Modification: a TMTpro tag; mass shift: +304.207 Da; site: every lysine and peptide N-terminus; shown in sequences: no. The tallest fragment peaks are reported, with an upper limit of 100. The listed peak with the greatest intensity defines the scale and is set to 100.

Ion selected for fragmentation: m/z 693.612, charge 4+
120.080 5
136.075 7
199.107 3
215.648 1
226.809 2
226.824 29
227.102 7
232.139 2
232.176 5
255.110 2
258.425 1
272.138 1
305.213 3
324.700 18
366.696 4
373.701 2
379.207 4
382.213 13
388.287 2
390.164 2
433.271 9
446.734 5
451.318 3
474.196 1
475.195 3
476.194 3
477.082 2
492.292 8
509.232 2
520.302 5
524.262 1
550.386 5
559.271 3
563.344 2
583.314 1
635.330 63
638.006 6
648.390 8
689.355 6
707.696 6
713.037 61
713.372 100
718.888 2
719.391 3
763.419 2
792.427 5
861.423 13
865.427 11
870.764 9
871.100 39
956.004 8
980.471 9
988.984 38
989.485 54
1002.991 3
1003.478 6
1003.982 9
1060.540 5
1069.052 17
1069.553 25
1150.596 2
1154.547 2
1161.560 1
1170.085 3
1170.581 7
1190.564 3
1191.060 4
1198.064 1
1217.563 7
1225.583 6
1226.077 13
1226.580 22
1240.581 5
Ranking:
* QSDPEYFFKEEDRLFGR 99%
Modified residues: only the fixed ones | Formula: C114[13C]14H189N27[15N]4O37 | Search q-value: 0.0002 | Neutral mass: 2770.419 Da | Order not fixed by the main ion series: P4-E5, F7-E10, G16-R17
Peaks accounted for: 232.139 = y2, 379.207 = y3, 492.292 = y4, 648.390 = y5, 324.700 = y5²⁺, 763.419 = y6, 382.213 = y6²⁺, 446.734 = y7²⁺, 583.314 = y11³⁺, 956.004 = y12²⁺, 1069.052 = y14²⁺, 713.037 = y14³⁺, 1170.085 = y16²⁺, 433.271 = b1, 520.302 = b2, 635.330 = b3, 861.423 = b5, 373.701 = y6-NH3²⁺, 718.888 = y9-NH3²⁺, 792.427 = y10-NH3²⁺, 1060.540 = y14-NH3²⁺, 1161.560 = y16-NH3²⁺, 689.355 = prec-NH3⁴⁺, 390.164 = internal PEY, 120.080 = immonium F, 136.075 = immonium Y, 305.213 = intact tag, 713.372 = y14³⁺ iso1, 719.391 = y9-NH3²⁺ iso1, 1069.553 = y14²⁺ iso1, 1170.581 = y16²⁺ iso1

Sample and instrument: Protease: trypsin. Instrument of acquisition: Orbitrap Fusion Lumos.